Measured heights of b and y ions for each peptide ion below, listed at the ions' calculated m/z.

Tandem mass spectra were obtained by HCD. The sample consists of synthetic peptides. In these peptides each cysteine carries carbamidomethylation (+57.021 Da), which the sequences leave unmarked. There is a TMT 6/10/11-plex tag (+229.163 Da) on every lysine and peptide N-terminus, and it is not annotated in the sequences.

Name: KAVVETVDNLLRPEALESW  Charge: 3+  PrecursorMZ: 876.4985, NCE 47
{205.097, 64.99} y(1)
{292.129, 30.00} y(2)
{294.218, 49.00} b(1)^2+
{329.736, 96.00} b(2)^2+
{379.270, 100.00} b(3)^2+
{428.805, 42.99} b(4)^2+
{493.326, 60.01} b(5)^2+
{494.248, 1.00} y(8)^2+
{543.850, 27.00} b(6)^2+
{587.428, 32.01} b(1)
{593.384, 8.00} b(7)^2+
{650.897, 39.99} b(8)^2+
{658.465, 24.00} b(2)
{707.919, 18.01} b(9)^2+
{757.534, 17.00} b(3)
{764.461, 3.00} b(10)^2+
{771.402, 1.00} y(13)^2+
{856.602, 7.00} b(4)
{985.645, 9.00} b(5)
{987.489, 2.00} y(8)
{1012.101, 2.00} b(14)^2+
{1086.692, 3.00} b(6)
{1100.573, 3.00} y(9)
{1213.658, 1.00} y(10)
{1300.788, 3.00} b(8)
{1327.700, 6.00} y(11)
{1414.831, 1.00} b(9)
{1442.727, 2.00} y(12)

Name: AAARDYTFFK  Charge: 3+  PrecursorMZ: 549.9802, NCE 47
{300.195, 21.00} b(4)^2+
{301.207, 58.01} b(1)
{357.708, 46.00} b(5)^2+
{372.244, 79.00} b(2)
{376.276, 100.00} y(1)
{439.240, 4.00} b(6)^2+
{443.282, 52.00} b(3)
{467.765, 6.00} y(5)^2+
{489.764, 7.00} b(7)^2+
{523.344, 66.99} y(2)
{563.298, 4.00} b(8)^2+
{599.383, 4.00} b(4)
{670.413, 26.00} y(3)
{714.410, 5.00} b(5)
{771.460, 12.00} y(4)
{934.524, 6.00} y(5)
{1049.551, 2.00} y(6)

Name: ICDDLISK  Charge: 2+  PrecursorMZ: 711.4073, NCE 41
{343.254, 37.99} b(1)
{376.276, 33.01} y(1)
{463.308, 62.99} y(2)
{503.285, 12.00} b(2)
{576.392, 25.00} y(3)
{618.312, 37.01} b(3)
{689.476, 31.01} y(4)
{733.339, 100.00} b(4)
{804.503, 18.01} y(5)
{846.423, 39.99} b(5)
{919.530, 6.00} y(6)
{959.507, 16.00} b(6)
{1046.539, 4.00} b(7)
{1079.560, 14.00} y(7)

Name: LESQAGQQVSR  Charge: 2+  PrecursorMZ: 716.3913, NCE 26
{175.119, 62.99} y(1)
{262.151, 22.00} y(2)
{343.254, 87.99} b(1)
{361.219, 12.00} y(3)
{472.297, 100.00} b(2)
{489.278, 11.00} y(4)
{559.329, 24.00} b(3)
{674.358, 36.01} y(6)
{687.387, 52.98} b(4)
{745.395, 30.00} y(7)
{758.425, 50.98} b(5)
{815.446, 18.01} b(6)
{873.454, 12.00} y(8)
{943.505, 36.01} b(7)
{960.486, 93.99} y(9)
{1071.563, 31.01} b(8)
{1089.528, 79.98} y(10)
{1170.632, 25.00} b(9)
{1257.664, 24.00} b(10)